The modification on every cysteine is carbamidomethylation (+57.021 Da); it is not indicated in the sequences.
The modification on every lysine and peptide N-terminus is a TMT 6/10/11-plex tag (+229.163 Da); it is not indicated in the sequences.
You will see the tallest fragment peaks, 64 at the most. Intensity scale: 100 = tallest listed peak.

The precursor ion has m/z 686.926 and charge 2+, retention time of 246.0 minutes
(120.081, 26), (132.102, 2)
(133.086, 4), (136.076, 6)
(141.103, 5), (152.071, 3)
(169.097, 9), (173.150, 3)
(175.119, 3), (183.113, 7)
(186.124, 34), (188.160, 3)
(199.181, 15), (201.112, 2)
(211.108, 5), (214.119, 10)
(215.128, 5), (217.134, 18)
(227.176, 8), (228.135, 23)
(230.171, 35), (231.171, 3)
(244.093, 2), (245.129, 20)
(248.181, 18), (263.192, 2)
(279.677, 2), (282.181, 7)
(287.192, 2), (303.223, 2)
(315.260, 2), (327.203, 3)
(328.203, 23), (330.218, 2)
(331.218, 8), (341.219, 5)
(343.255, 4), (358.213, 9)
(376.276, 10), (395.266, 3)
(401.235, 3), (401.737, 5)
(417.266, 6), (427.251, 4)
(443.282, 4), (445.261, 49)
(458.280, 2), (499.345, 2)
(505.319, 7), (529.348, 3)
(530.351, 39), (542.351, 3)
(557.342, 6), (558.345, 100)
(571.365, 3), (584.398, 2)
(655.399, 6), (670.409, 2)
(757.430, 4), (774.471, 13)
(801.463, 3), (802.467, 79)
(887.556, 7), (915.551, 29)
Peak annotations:
y1: 132.102
y2: 231.171
b1: 331.218
b2: 445.261
b3: 558.345
b4: 655.399
b5: 802.467
b6: 915.551
y3-H2O: 327.203
b2-H2O: 427.251
a1: 303.223
a2: 417.266
a3: 530.351
a5: 774.471
a6: 887.556
NV-CO internal: 186.124
LL-CO internal: 199.181
NV internal: 214.119
PF-CO internal: 217.134
LL internal: 227.176
NI internal: 228.135
PF internal: 245.129
LLN internal: 341.219
IPF internal: 358.213
imm. F: 120.081
whole tag: 230.171
Putative peptide: TNIPFLLNVL
Assignment confidence: 0.99
PTMs: only the fixed ones
Elemental formula: C63[13C]4H110N13[15N]O16
Explained intensity: 75%
Backbone bonds with an ion: 8 of 9
Order taken from the database: L7-N8

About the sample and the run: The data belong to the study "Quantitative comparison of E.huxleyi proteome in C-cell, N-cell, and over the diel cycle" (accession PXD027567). The sample is from Emiliania huxleyi. The proteins underwent trypsin digestion. Instrument: Q Exactive HF (fragmentation by HCD).